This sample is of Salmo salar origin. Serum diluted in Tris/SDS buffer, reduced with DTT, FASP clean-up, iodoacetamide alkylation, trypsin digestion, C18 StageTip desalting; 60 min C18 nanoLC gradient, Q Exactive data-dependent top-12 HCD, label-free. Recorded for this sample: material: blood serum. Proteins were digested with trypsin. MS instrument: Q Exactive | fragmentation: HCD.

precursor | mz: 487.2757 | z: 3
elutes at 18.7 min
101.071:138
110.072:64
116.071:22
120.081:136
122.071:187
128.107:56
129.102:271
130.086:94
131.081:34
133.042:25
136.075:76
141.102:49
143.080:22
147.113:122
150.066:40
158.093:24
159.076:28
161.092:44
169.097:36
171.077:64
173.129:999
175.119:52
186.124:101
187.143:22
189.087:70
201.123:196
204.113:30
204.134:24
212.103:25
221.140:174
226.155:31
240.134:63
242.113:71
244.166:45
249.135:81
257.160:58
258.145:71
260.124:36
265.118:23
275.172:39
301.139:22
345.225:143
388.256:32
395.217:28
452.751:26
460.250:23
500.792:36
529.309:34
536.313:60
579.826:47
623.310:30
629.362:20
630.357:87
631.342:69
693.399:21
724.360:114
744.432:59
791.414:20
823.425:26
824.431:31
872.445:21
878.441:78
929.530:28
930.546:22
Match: TVTSAAK[Carbamidomethyl]INELQK - 0.75
Precursor neutral mass: 1458.805 Da
Identified fragments:
m/z 173.129: a2
m/z 129.102: y1-H2O
m/z 201.123: b2
m/z 101.071: Imm-Q
m/z 147.113: y1
m/z 130.086: y1-NH3
m/z 630.357: y11++
m/z 258.145: y2-NH3
m/z 242.113: TSA-H2O internal
m/z 189.087: TS internal
m/z 631.342: y5
m/z 171.077: TS-H2O internal
m/z 536.313: y9++
m/z 744.432: y6
m/z 257.160: y2-H2O
m/z 579.826: y10++
m/z 161.092: TS-CO internal
m/z 275.172: y2
m/z 260.124: TSA internal
m/z 500.792: y8++
m/z 131.081: SA-CO internal
m/z 388.256: y3
m/z 159.076: SA internal
m/z 143.080: AA internal